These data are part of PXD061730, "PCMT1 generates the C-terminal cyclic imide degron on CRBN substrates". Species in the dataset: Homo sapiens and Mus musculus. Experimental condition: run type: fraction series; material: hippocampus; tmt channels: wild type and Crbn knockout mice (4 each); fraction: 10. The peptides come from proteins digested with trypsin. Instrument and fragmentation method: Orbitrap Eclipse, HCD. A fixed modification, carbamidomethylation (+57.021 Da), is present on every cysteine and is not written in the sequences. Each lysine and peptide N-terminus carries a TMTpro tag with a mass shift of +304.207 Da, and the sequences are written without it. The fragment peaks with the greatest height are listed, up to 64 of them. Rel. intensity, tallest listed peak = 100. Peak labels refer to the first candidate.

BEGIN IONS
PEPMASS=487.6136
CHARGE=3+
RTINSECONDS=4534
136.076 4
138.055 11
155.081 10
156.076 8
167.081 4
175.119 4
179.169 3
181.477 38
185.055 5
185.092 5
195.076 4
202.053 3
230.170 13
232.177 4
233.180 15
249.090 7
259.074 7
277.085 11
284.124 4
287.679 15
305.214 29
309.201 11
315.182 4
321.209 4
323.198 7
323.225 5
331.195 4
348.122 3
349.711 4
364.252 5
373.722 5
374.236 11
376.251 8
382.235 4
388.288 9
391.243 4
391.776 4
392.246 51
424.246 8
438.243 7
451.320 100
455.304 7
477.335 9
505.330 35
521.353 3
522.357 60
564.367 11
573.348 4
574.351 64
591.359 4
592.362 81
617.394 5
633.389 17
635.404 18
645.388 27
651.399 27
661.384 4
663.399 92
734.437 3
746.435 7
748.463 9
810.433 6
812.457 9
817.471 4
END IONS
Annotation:
| m/z | ion |
|---|---|
| 451.320 | y(1) |
| 522.357 | y(2) |
| 651.399 | y(3) |
| 392.246 | b(1) |
| 505.330 | b(2) |
| 592.362 | b(3) |
| 663.399 | b(4) |
| 810.433 | b(5) |
| 633.389 | y(3)-H2O |
| 734.437 | y(4)-CH4SO |
| 574.351 | b(3)-H2O |
| 645.388 | b(4)-H2O |
| 746.435 | b(5)-CH4SO |
| 364.252 | a(1) |
| 477.335 | a(2) |
| 564.367 | a(3) |
| 635.404 | a(4) |
| 249.090 | int M(ox)E-CO |
| 259.074 | int M(ox)E-H2O |
| 277.085 | int M(ox)E |
| 348.122 | int AM(ox)E |
| 305.214 | intact tag |
Sequence: SLSAM(ox)EAK
Match confidence: 0.99
Modified residues: oxidation on M5
Elemental formula: C50[13C]14H111N11[15N]4O20S
Calculated monoisotopic mass: 1459.8202 Da
Precursor error: -0.8 ppm
Explained intensity: 69%
Bonds covered: 7 of 7
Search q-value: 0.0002
Species: Mus musculus
Observed mass: 1459.819 Da
Order not shown by the fragments: none